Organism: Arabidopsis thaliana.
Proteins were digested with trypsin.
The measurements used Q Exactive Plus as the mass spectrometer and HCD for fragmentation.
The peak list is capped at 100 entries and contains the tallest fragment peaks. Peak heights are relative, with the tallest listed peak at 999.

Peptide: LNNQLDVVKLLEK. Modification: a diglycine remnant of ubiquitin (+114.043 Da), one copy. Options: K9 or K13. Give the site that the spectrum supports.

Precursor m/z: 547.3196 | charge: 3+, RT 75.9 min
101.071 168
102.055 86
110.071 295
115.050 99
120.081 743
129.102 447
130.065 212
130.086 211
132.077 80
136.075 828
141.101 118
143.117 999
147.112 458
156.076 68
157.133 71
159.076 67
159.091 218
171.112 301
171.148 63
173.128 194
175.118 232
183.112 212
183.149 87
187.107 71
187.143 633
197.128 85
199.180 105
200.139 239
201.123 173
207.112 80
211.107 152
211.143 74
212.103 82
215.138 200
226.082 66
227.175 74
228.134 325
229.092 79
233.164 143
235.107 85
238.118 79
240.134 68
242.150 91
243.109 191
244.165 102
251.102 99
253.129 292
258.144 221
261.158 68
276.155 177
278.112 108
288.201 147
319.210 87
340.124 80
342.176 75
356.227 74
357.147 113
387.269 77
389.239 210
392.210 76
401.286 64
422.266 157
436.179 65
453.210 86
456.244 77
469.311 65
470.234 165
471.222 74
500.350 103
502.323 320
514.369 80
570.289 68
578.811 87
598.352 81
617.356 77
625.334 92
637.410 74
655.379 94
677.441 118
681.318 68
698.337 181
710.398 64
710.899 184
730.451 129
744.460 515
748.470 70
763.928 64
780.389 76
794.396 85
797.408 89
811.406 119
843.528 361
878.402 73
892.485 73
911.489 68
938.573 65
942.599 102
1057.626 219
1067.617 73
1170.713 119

So it is K9: LNNQLDVVK(gg)LLEK. Putting the modification on K9 matches y1 at 147.112, y3 at 389.239 and y4 at 502.323; putting it on K13 does not.

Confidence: 0.99
Fragment matches: {"imm(Q)": 101.07, "imm(E)": 102.06, "y1-H2O": 129.10, "y1-NH3": 130.09, "y1": 147.11, "a2": 200.14, "b2-NH3": 211.11, "b2": 228.13, "y2-H2O": 258.14, "y2": 276.16, "b3": 342.18, "y3": 389.24, "y6++": 422.27, "b4-NH3": 453.21, "internal QLDV": 456.24, "internal K(gg)LL": 469.31, "b4": 470.23, "internal NQLD": 471.22, "y4": 502.32, "internal K(gg)LLE": 598.35, "b10-H2O++": 617.36, "b6-NH3": 681.32, "y5": 744.46, "y12++": 763.93, "b7-NH3": 780.39, "b7": 797.41, "y6": 843.53, "y7": 942.60, "y8": 1057.63, "y9": 1170.71}